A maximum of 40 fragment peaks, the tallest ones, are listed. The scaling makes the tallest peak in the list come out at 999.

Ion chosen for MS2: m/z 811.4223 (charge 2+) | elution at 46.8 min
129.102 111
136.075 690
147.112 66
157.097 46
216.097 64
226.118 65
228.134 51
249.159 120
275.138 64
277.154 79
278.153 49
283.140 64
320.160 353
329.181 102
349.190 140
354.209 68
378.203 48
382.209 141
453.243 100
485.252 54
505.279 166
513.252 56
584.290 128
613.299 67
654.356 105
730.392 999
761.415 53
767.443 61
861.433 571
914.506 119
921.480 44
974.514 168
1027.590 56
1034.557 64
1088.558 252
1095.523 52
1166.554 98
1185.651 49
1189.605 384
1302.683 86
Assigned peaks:
147.112	y1
278.153	y2
349.190	y3
505.279	y5
730.392	y7
861.433	y8
974.514	y9
1088.558	y10
1189.605	y11
1302.683	y12
157.097	b2
320.160	b3
761.415	b7
129.102	a2
216.097	int. TN
226.118	int. PQ
228.134	int. NI
249.159	int. YL-CO
277.154	int. YL
283.140	int. PQG
329.181	int. LTN
378.203	int. YLT
382.209	int. PQGV
453.243	int. PQGVA
136.075	immonium Y
Possible sequences:
* GVYLTNIMPQGVAMK | high
Modified residues: none
Calculated mass: 1620.8368 Da
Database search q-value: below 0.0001
Observed mass: 1620.830 Da
Order taken from the database: G1-V2, P9-Q10, G11-V12

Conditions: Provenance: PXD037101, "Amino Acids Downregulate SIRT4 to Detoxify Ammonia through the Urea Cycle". This one is from Mus musculus. Sample details: material: liver; extract: carbamyl-lysine peptide immunoenrichment. Proteins were cut into peptides with trypsin. Recorded with HCD fragmentation (instrument: Orbitrap Fusion Lumos).